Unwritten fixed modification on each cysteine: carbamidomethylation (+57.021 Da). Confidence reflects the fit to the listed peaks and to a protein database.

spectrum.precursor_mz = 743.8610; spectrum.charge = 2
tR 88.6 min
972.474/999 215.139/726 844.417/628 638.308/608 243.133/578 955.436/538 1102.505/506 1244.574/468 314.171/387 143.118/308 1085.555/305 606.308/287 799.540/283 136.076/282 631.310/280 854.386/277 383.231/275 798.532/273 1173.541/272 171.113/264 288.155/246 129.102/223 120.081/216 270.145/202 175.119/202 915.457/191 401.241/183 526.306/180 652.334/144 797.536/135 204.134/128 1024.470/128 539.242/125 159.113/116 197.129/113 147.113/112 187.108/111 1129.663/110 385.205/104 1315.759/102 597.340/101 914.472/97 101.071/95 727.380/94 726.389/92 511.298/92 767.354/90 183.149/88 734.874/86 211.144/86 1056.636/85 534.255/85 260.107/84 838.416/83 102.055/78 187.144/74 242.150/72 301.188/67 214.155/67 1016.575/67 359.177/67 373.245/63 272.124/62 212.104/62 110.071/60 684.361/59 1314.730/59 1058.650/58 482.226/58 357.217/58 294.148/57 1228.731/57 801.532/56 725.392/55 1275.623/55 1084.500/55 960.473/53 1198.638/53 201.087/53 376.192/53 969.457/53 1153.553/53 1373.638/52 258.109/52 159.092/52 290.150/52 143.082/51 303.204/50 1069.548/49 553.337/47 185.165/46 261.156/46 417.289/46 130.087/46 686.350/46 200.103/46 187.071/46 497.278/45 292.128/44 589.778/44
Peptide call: LEAAFTSDLGGYDK
Match probability: 0.99
Modified residues: none; Molecular formula: C66H99N15O24; Share of listed intensity explained: 35%; Cleavages seen: 11 of 13; Observed mass: 1485.707 Da; Order not fixed by the main ion series: G11-D13
Peaks accounted for: 102.06 -> imm E | 120.08 -> imm F | 129.10 -> y1-H2O | 130.09 -> y1-NH3 | 136.08 -> imm Y | 147.11 -> y1 | 215.14 -> a2 | 243.13 -> b2 | 272.12 -> int(EAA) | 290.15 -> int(AAF) | 314.17 -> b3 | 385.21 -> b4 | 482.23 -> y4 | 539.24 -> y5 | 652.33 -> y6 | 767.35 -> y7 | 854.39 -> y8 | 955.44 -> y9 | 1084.50 -> y10-H2O | 1102.51 -> y10 | 1173.54 -> y11 | 1244.57 -> y12 | 1373.64 -> y13
Probable second peptide in the scan: SVTLIGAPLEEGSGR (2+, m/z 743.40): 175.12 -> y1 | 187.11 -> b2 | 288.16 -> b3 | 376.19 -> y4 | 401.24 -> b4 | 844.42 -> y8 | 915.46 -> y9 | 972.47 -> y10 | 1085.56 -> y11 | 1198.64 -> y12

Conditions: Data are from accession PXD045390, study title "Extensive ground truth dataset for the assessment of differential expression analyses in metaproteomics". enzyme=trypsin. Peptides were fragmented with HCD and the spectra were recorded on Orbitrap Exploris 480.